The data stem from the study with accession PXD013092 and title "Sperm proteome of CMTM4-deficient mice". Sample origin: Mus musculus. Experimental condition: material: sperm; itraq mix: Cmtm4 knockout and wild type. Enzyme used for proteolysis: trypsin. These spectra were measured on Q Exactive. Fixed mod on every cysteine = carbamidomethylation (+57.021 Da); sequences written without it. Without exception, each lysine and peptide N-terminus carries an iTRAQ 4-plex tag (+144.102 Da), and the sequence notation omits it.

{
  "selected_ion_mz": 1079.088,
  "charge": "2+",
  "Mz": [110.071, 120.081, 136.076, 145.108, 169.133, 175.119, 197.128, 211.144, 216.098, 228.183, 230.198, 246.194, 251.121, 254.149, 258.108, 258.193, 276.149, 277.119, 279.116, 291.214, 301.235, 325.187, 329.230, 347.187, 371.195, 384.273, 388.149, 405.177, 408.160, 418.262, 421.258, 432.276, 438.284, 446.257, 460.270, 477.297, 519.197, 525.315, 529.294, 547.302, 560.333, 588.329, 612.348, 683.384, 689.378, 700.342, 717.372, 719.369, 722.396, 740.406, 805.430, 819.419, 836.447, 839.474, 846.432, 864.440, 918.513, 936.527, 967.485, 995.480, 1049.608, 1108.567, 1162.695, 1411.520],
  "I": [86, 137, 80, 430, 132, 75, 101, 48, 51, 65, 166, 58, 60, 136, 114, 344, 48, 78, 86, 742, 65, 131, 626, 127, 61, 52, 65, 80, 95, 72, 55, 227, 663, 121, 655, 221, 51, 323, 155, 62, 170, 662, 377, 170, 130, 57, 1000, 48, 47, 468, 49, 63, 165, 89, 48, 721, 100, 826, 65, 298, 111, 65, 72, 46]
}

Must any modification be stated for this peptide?
No modifications to list.

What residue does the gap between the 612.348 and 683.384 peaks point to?
The difference is 71.036, which corresponds to alanine (A), residue mass 71.037.

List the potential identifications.
LAMQEFMILPVGASSFK
Assignment confidence: 99%

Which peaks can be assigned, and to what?
291.214 is y1 +K; 438.284 is y2 +F; 525.315 is y3 +S; 612.348 is y4 +S; 683.384 is y5 +A; 740.406 is y6 +G; 839.474 is y7 +V; 936.527 is y8 +P; 1049.608 is y9 +L; 1162.695 is y10 +I; 258.193 is b1 +L; 329.230 is b2 +A; 460.270 is b3 +M; 588.329 is b4 +Q; 717.372 is b5 +E; 864.440 is b6 +F; 995.480 is b7 +M; 1108.567 is b8 +I; 421.258 is y2-NH3; 722.396 is y6-H2O; 918.513 is y8-H2O; 700.342 is b5-NH3; 846.432 is b6-H2O; 230.198 is a1; 301.235 is a2; 432.276 is a3; 560.333 is a4; 689.378 is a5; 836.447 is a6; 967.485 is a7; 169.133 is internal-PV-CO; 197.128 is internal-PV; 211.144 is internal-LP; 216.098 is internal-GAS; 251.121 is internal-FM-CO; 254.149 is internal-PVG; 258.108 is internal-QE; 277.119 is internal-EF; 279.116 is internal-FM; 325.187 is internal-PVGA; 405.177 is internal-QEF; 408.160 is internal-EFM; 120.081 is imm(F); 145.108 is whole tag

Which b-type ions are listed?
b1, b2, b3, b4, b5, b6, b7 and b8.